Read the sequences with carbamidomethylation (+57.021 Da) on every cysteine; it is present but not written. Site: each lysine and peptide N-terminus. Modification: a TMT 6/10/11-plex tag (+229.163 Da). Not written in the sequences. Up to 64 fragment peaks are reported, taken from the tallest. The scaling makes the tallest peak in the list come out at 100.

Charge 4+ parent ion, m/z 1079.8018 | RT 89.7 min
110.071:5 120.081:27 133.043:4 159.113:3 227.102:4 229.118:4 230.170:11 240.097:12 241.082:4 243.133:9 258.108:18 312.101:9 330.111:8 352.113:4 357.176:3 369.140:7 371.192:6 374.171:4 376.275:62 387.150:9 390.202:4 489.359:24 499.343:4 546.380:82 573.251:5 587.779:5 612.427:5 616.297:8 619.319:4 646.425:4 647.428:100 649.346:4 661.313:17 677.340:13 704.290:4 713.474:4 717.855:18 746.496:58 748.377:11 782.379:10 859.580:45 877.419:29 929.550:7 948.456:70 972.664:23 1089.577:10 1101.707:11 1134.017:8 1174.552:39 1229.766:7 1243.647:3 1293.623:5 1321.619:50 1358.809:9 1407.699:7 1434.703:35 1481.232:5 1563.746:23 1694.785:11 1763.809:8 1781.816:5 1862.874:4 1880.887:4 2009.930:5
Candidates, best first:
1) GVILTSECPGIFSAGLDLLEMYGRNPAHYAEYWK (60%)
Neutral mass: 4315.178 Da
Peaks accounted for: imm. H 110.071, imm. F 120.081, imm. C(cam) 133.043, tag ion 230.170, y1 376.275, b3 499.343, b4 612.427, b5 713.474, b7 929.550, b8 1089.577, b10 1243.647

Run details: The material is from Mus musculus. Sample details: strain: C57BL/6N; sex: male and female mixed in TMT set. Digestion was done with trypsin. Tandem mass spectra were obtained on Orbitrap Exploris 240 by means of HCD fragmentation.